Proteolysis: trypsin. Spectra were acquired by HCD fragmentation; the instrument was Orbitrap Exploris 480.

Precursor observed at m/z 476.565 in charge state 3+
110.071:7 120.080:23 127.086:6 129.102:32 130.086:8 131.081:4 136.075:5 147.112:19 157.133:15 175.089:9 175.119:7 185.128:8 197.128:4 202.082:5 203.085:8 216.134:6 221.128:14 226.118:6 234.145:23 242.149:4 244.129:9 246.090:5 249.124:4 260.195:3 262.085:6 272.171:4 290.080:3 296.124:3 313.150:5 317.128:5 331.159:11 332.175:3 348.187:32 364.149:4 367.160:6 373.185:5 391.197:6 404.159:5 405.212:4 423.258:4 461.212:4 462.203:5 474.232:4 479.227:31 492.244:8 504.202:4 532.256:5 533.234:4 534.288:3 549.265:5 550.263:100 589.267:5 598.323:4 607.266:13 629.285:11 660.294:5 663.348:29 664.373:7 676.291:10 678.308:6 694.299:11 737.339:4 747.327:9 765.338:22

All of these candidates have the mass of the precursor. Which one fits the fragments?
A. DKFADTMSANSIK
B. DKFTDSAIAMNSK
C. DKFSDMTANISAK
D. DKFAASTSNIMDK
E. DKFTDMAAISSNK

DKFTDSAIAMNSK, candidate B. Matching the b and y ions to the spectrum gives 5 for A, 13 for B, 3 for C, 3 for D and 7 for E.

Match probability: 99%
Peak identities: imm. F 120.08, y1-H2O 129.10, y1-NH3 130.09, y1 147.11, int. AI-CO 157.13, int. AM-CO 175.09, int. AI 185.13, int. NS 202.08, int. AM 203.09, a2 216.13, int. FT-CO 221.13, b2-H2O 226.12, y2 234.15, b2 244.13, int. MN 246.09, int. FT 249.12, int. AMN 317.13, y3-NH3 331.16, y6^2+ 332.18, y3 348.19, int. FTD 364.15, b3-H2O 373.19, b3 391.20, int. AMNS 404.16, y4-H2O 461.21, y4-NH3 462.20, b4-H2O 474.23, y4 479.23, b4 492.24, y5-H2O 532.26, y5-NH3 533.23, y5 550.26, b5-H2O 589.27, b5 607.27, y6 663.35, b6-H2O 676.29, b6 694.30, a7 737.34, b7-H2O 747.33, b7 765.34